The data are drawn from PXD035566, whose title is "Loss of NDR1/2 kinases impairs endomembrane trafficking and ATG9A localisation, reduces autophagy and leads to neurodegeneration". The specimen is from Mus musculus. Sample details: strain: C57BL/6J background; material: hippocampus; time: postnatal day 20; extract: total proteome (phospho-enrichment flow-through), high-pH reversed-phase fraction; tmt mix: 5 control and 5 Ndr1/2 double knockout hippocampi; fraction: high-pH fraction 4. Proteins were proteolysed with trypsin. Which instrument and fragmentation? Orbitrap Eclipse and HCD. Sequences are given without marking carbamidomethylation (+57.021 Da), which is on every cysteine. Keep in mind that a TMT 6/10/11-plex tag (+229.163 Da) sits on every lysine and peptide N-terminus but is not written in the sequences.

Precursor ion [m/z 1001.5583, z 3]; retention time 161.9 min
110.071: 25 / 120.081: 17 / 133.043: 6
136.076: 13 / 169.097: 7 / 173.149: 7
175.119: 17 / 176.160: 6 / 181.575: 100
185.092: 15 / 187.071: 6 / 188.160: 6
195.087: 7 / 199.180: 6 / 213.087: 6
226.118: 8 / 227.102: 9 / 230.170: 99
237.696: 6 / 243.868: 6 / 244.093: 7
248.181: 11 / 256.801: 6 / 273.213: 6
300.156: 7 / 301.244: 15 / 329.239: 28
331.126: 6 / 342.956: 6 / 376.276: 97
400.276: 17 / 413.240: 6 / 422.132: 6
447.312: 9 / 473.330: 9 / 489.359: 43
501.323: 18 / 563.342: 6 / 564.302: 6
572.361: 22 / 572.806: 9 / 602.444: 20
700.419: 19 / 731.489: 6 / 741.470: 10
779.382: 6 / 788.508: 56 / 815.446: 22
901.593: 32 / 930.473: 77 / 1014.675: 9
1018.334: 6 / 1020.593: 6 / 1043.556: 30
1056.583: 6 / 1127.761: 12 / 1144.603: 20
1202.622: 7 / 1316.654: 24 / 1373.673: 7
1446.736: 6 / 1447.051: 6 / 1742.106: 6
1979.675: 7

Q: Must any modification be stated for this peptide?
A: No, nothing to report.

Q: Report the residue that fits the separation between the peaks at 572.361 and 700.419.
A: A residue mass of 128.059, that of glutamine (Q), matches the observed gap of 128.058.

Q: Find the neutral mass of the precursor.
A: Take the m/z, subtract 1.00728, multiply what remains by 3, and you get 3001.653 Da.

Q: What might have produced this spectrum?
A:
#1 VATAQDDITGDGTTSNVLIIGELLK	99%

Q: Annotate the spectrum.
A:
187.071,int(GE)
230.170,whole tag
244.093,int(QD)
300.156,int(IGE)
301.244,a1
329.239,b1
331.126,int(TGDG)
376.276,y1
400.276,b2
413.240,int(IIGE)
473.330,a3
489.359,y2
501.323,b3
572.361,b4
602.444,y3
700.419,b5
731.489,y4
788.508,y5
815.446,b6
901.593,y6
930.473,b7
1014.675,y7
1043.556,b8
1127.761,y8
1144.603,b9
1316.654,b11
1373.673,b12